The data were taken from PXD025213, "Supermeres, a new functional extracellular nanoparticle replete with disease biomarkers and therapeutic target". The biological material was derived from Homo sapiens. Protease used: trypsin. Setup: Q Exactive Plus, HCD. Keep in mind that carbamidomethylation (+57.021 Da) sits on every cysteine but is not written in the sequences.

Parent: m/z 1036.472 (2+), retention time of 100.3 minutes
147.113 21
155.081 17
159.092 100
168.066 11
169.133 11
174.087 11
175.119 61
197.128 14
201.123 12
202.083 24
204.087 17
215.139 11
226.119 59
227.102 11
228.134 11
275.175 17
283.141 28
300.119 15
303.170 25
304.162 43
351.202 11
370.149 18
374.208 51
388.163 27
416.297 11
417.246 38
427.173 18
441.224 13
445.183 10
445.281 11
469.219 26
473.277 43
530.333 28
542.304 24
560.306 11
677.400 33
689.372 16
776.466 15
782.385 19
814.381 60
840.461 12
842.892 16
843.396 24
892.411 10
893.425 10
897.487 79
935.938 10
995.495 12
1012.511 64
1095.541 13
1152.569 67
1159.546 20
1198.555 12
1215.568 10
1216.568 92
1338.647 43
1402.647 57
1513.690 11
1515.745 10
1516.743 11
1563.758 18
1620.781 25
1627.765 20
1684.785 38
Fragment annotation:
175.12  y1 +R
304.16  y2 +E
417.25  y3 +I
530.33  y4 +L
677.40  y5 +F
840.46  y6 +Y
897.49  y7 +G
1012.51  y8 +N[Deamidated]
1159.55  y9 +M[Oxidation]
1216.57  y10 +G
1402.65  y11 +W
1627.77  y13 +PQ
814.38  y13^2
1684.79  y14 +G
842.89  y14^2
935.94  y15^2 +W
202.08  b2 +NS
388.16  b3 +W
445.18  b4 +G
995.50  y8-17
1152.57  y10-64
1198.56  y10-18
1338.65  y11-64
1513.69  y12-17
1563.76  y13-64
782.39  y13-64^2
1620.78  y14-64
370.15  b3-18
427.17  b4-18
174.09  a2
155.08  int GP
226.12  int PQ
283.14  int GPQ
469.22  int WGPQ
159.09  imm W
843.40  y14^2 isotope
Peptide: NSWGPQWGM[Oxidation]N[Deamidated]GYFLIER
Estimated confidence: 0.99
Modifications: oxidation on M9 and deamidation on N10; Explained intensity: 74%; Protein's organism: Homo sapiens; Precursor neutral mass: 2070.929 Da